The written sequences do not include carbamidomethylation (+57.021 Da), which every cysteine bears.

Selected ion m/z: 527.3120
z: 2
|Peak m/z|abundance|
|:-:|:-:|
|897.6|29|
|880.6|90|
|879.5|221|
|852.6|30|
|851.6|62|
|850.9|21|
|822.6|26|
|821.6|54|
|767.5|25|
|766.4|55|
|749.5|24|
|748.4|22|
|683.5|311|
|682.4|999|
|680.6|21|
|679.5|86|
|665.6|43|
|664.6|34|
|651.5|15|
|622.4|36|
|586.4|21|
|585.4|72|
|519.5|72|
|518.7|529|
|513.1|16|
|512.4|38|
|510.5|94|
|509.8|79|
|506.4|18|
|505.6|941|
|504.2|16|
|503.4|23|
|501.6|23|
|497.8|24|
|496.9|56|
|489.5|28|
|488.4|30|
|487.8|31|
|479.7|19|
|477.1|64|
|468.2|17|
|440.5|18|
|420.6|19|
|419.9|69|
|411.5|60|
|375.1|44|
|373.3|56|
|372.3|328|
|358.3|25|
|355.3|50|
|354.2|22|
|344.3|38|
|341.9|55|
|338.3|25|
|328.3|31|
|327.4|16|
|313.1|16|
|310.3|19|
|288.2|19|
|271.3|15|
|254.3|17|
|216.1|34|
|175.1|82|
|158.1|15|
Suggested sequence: TNRPPLSLR
Est. probability: 99%
Also possible: none
Molecular formula: C45H80N16O13 | Monoisotopic mass: 1052.6091 Da | Precursor mass error: +0.4 ppm | Precursor neutral mass: 1052.609 Da
Assigned peaks:
- 682.4: y(6)
- 518.7: p-H2O(2+)
- 372.3: b(3)
- 683.5: y(6) isotope
- 879.5: b(8)
- 880.6: b(8) isotope
- 679.5: b(6)
- 175.1: y(1)
- 585.4: y(5)
- 851.6: a(8)
- 373.3: b(3) isotope
- 766.4: b(7)
- 821.6: y(7)-NH3
- 355.3: b(3)-NH3
- 216.1: b(2)
- 488.4: y(4)
- 822.6: y(7)-NH3 isotope
- 767.5: b(7) isotope
- 358.3: y(3)-NH3
- 749.5: b(7)-NH3
- 748.4: b(7)-H2O
- 354.2: b(3)-H2O
- 680.6: b(6) isotope
- 586.4: y(5) isotope
- 288.2: y(2)

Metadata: Sample source (organism): Oryza sativa. Recorded for this sample: material: undifferentiated cultured cells; extract: tryptic digest. Protein cleavage by trypsin. Acquisition was done on LTQ Orbitrap. Fragment masses are of low resolution, good to about 0.5 m/z.